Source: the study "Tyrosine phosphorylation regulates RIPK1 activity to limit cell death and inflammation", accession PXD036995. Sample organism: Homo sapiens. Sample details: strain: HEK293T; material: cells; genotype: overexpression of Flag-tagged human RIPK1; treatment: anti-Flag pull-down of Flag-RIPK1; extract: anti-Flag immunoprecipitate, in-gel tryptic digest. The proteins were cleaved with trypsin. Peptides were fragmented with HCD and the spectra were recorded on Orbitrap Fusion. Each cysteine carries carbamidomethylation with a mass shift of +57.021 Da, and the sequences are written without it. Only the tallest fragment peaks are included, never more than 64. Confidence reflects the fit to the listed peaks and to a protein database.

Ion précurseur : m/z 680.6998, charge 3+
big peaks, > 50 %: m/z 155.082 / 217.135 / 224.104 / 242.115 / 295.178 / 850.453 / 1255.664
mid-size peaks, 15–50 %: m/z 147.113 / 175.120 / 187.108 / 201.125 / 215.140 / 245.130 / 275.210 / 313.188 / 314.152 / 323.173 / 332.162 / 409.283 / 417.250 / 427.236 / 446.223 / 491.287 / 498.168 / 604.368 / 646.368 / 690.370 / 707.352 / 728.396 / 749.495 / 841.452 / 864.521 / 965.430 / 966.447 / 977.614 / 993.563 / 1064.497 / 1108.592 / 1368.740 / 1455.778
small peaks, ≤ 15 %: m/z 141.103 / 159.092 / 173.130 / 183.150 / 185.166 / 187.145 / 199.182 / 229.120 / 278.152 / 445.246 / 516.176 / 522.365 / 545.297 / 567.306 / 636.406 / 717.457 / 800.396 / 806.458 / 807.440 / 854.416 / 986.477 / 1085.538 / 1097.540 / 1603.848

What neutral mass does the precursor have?
The neutral mass is 2039.078 Da, from (m/z − 1.00728) × 3.

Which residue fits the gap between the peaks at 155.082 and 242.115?
Gap of 87.033 observed, consistent with residue mass 87.032 for serine (S).

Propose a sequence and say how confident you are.
1) GPSVPFSIFDEFLLSEKK (confidence 99%)

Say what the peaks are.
[(147.113, "y1"), (275.210, "y2"), (491.287, "y4"), (604.368, "y5"), (717.457, "y6"), (864.521, "y7"), (993.563, "y8"), (1108.592, "y9"), (1255.664, "y10"), (1368.740, "y11"), (1455.778, "y12"), (728.396, "y12++"), (850.453, "y14++"), (155.082, "b2"), (242.115, "b3"), (841.452, "y14-H2O++"), (224.104, "b3-H2O"), (323.173, "b4-H2O"), (173.130, "internal-SI-CO"), (187.108, "internal-SV"), (201.125, "internal-SI"), (217.135, "internal-PF-CO"), (245.130, "internal-PF"), (314.152, "internal-PFS-H2O"), (332.162, "internal-PFS"), (445.246, "internal-PFSI")]

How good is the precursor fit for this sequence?
The expected m/z is 680.6945, making the error +7.8 ppm.

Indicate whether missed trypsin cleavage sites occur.
1; cleavage was missed after K17.

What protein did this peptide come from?
Mitotic checkpoint serine/threonine-protein kinase BUB1 beta (BUB1B, O60566), residues 523 to 540.

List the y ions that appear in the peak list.
y1, y2, y4, y5, y6, y7, y8, y9, y10, y11, y12 and y14.